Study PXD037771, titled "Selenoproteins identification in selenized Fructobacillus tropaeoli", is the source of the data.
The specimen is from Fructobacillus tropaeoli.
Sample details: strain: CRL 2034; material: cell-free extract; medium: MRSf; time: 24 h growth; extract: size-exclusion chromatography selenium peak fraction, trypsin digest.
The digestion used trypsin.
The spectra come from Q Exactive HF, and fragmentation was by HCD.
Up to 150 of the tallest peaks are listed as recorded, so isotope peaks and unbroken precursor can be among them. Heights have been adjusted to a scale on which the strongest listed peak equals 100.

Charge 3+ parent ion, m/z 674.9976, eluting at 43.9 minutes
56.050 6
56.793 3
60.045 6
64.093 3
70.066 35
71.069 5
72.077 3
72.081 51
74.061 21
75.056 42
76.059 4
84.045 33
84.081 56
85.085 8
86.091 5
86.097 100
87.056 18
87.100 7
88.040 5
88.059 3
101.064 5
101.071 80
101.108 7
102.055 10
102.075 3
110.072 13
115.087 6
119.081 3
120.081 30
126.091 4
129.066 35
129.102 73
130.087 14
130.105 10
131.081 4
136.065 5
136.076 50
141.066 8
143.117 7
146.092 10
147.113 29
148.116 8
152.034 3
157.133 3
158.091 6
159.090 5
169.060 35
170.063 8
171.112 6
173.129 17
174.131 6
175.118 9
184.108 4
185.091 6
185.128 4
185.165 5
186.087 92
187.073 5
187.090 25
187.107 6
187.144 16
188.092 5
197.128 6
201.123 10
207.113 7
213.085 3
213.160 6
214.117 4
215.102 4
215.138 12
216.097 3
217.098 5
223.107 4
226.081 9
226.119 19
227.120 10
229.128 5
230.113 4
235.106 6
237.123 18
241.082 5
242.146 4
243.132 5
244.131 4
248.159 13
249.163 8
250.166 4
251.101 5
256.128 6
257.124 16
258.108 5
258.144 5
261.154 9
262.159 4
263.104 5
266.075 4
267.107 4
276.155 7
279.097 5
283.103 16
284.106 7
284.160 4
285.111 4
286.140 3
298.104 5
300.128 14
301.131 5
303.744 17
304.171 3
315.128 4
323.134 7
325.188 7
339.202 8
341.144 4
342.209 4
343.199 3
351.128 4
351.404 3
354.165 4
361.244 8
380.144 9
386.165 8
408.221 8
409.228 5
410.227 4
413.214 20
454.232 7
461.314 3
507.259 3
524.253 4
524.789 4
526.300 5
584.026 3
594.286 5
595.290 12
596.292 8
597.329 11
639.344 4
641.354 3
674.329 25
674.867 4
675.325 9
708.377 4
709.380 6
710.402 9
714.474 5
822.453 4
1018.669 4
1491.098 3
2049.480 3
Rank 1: AGQELTYDGQSYLALHEK
Confidence: 80%
Next best: something unlisted - 20%
Observed mass: 2021.971 Da
Interpreted peaks: 86.097 is L/I immonium, 101.071 is a2+, 129.102 is y1-H2O+, 84.081 is K-NH3 immonium, 136.076 is Y immonium, 129.066 is b2+, 84.045 is E-H2O immonium, 147.113 is y1+, 74.061 is y1++, 413.214 is y3+, 257.124 is b3+, 130.087 is y1-NH3+, 110.072 is H immonium, 597.329 is y5+, 130.105 is y1-H2O+ iso1, 102.055 is E immonium, 380.144 is TYD internal, 148.116 is y1+ iso1, 386.165 is b4+, 85.085 is K-NH3 immonium iso1, 101.108 is K immonium, 87.100 is L/I immonium iso1, 276.155 is y2+, 207.113 is y3++, 60.045 is S immonium, 258.144 is y2-H2O+, 526.300 is y4+, 88.040 is D immonium, 229.128 is a3+, 315.128 is GQE internal, 102.075 is a2+ iso1